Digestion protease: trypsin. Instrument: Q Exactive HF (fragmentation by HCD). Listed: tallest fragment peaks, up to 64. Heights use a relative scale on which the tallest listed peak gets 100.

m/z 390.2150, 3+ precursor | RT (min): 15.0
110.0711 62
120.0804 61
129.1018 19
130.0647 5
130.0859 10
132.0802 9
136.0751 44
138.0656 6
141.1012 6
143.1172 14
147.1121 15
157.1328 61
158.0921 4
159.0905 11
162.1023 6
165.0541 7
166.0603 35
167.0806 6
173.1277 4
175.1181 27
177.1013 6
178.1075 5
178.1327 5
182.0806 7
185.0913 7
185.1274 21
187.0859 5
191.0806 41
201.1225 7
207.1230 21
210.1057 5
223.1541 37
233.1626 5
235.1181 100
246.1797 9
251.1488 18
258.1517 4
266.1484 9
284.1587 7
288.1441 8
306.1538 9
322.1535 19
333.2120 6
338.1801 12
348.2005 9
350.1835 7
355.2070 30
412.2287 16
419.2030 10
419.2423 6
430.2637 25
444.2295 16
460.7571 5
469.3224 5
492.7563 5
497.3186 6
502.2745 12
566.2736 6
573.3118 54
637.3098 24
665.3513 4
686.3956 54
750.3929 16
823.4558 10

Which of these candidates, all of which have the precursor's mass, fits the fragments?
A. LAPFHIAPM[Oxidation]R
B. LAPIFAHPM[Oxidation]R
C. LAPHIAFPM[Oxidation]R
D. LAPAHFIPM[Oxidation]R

It's C: LAPHIAFPM[Oxidation]R. For the b and y ions, the match counts are 7 for A, 7 for B, 11 for C and 7 for D.

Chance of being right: 99%
Matched peaks: H immonium = 110.07, F immonium = 120.08, a2 = 157.13, y1-NH3 = 158.09, y1 = 175.12, y3-CH4SO++ = 178.11, b2 = 185.13, y3++ = 210.11, internal APH = 306.15, y2 = 322.15, internal PHI = 348.20, y3-CH4SO = 355.21, y7-CH4SO++ = 412.23, y3 = 419.20, b4 = 419.24, y7++ = 444.23, y8-CH4SO++ = 460.76, y8++ = 492.76, y4-CH4SO = 502.27, y4 = 566.27, y5-CH4SO = 573.31, y5 = 637.31, y6-CH4SO = 686.40, y6 = 750.39, y7-CH4SO = 823.46